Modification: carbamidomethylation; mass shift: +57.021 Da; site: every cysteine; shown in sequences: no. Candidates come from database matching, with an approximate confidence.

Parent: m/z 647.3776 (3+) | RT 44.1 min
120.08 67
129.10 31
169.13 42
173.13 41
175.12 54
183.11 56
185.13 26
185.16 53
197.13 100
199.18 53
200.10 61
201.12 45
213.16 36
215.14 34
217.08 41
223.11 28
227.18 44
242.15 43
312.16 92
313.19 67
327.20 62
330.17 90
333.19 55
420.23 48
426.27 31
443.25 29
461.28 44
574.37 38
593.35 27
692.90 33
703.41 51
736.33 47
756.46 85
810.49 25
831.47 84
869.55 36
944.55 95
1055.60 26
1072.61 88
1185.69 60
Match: LSEILAQLQLQEIKGTR (confidence 0.99)
Modified residues: none
Chemical formula: C85H150N24O27
Peak labels:
120.08 67 ?
129.10 31 ?
169.13 42 ?
173.13 41 a2
175.12 54 y1
183.11 56 b2-H2O
185.13 26 internal LA
185.16 53 ?
197.13 100 ?
199.18 53 internal IL-CO
200.10 61 internal AQ
201.12 45 b2
213.16 36 ?
215.14 34 ?
217.08 41 internal SE
223.11 28 ?
227.18 44 internal IL
242.15 43 internal QL
312.16 92 b3-H2O
313.19 67 internal LAQ
327.20 62 ?
330.17 90 b3
333.19 55 y3
420.23 48 ?
426.27 31 internal ILAQ
443.25 29 b4
461.28 44 y4
574.37 38 y5
593.35 27 y10++
692.90 33 y12++
703.41 51 y6
736.33 47 ?
756.46 85 ?
810.49 25 ?
831.47 84 y7
869.55 36 ?
944.55 95 y8
1055.60 26 ?
1072.61 88 y9
1185.69 60 y10

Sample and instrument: Peptide fragmentation: HCD. Sample: chemically synthesised peptides.